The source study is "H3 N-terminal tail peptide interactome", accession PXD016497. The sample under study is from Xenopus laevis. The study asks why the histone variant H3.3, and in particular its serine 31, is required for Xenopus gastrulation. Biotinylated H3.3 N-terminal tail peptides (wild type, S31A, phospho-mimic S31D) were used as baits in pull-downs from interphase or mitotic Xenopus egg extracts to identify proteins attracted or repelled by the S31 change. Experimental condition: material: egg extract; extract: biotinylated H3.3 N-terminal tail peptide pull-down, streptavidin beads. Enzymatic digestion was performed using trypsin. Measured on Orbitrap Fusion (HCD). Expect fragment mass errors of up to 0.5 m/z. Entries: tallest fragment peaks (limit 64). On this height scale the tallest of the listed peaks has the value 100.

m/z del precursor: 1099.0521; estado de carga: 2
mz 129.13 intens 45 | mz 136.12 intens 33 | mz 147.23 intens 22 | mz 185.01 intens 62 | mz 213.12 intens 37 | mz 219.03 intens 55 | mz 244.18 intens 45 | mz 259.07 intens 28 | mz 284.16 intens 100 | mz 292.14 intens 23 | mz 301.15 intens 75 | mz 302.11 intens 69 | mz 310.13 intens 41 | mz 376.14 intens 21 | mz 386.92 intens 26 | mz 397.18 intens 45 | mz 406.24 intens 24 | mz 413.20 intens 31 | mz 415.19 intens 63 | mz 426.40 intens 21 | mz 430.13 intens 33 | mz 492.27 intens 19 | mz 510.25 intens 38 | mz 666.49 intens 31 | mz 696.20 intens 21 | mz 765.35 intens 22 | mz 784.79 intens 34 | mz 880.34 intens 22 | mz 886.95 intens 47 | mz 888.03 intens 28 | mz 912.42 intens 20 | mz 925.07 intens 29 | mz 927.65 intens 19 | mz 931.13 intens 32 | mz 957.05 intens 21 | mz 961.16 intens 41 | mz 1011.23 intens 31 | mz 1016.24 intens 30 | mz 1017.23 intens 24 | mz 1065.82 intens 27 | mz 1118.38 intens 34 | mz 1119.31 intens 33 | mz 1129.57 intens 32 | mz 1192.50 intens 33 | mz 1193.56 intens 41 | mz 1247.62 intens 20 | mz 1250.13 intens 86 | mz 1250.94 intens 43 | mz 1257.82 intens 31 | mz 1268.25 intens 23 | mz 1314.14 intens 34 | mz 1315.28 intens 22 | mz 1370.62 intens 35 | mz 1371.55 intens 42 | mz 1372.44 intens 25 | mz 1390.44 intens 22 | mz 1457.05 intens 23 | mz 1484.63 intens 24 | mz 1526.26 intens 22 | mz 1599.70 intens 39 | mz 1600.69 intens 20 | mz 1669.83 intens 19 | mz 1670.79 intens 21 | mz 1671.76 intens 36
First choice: TTVLLADINDFNDVNEIYK
ID confidence: confident
Formula: C98H153N23O34; Intensity explained: 30%; Cleavages seen: 8 of 18; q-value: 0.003; Source protein: 2-iminobutanoate/2-iminopropanoate deaminase (rida.L, Q6NTT0); Location: 79-97; Stretches of unproven order: T1-L4, A6-I8, N9-N12, N15-I17
Peaks accounted for:
- y1, 147.23
- y2, 310.13
- y5, 666.49
- y6, 765.35
- y7, 880.34
- y11, 1370.62
- y14, 1669.83
- b4, 415.19
- y1-H2O, 129.13
- y2-H2O, 292.14
- y3-NH3, 406.24
- b2-H2O, 185.01
- b3-H2O, 284.16
- b4-H2O, 397.18
- b5-H2O, 510.25
- b7-H2O, 696.20
- imm. Y, 136.12
- y14 isotope, 1670.79